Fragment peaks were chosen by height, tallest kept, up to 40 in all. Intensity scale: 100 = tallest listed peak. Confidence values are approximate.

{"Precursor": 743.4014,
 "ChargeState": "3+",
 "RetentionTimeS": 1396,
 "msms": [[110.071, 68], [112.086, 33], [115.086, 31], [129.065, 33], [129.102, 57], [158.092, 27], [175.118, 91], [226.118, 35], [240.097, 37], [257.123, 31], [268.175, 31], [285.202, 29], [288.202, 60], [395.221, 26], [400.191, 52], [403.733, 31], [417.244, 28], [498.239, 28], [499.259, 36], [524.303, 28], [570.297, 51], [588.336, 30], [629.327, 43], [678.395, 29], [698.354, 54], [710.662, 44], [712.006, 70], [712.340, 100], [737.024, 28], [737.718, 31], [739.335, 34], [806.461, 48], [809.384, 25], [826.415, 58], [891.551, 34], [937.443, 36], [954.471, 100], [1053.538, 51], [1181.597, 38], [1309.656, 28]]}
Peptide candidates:
1. KRPAPQQIQQVQQQAVQN(-17.03)R (prob. 0.55)
2. KRPAPQQIQQVQQQAVQ(-17.03)NR (prob. 0.20)
3. something else (prob. 0.25)
The doubt is over which residue is modified.
Neutral mass: 2227.182 Da
Interpreted peaks (top candidate): 954.471: y8; 175.118: y1; 826.415: y7; 698.354: y6; 400.191: y3; 570.297: y5; 1053.538: y9; 806.461: b7; 1181.597: y10; 499.259: y4; 937.443: y8-17; 226.118: int. PQ; 112.086: immonium R-17; 268.175: b2-17; 403.733: b7(2+); 257.123: int. QQ; 588.336: b10(2+); 678.395: b6; 285.202: b2; 524.303: b9(2+); 1309.656: y11; 158.092: y1-17; 395.221: b7-17(2+); 809.384: y7-17

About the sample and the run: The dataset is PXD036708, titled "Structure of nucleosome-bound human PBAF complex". Sample: Homo sapiens. Recorded for this sample: strain: Expi293F; material: purified recombinant PBAF complex bound to acetylated nucleosome; treatment: DSS cross-linking with ADP-BeF3. Enzyme: trypsin. Instrument and fragmentation method: Q Exactive, HCD.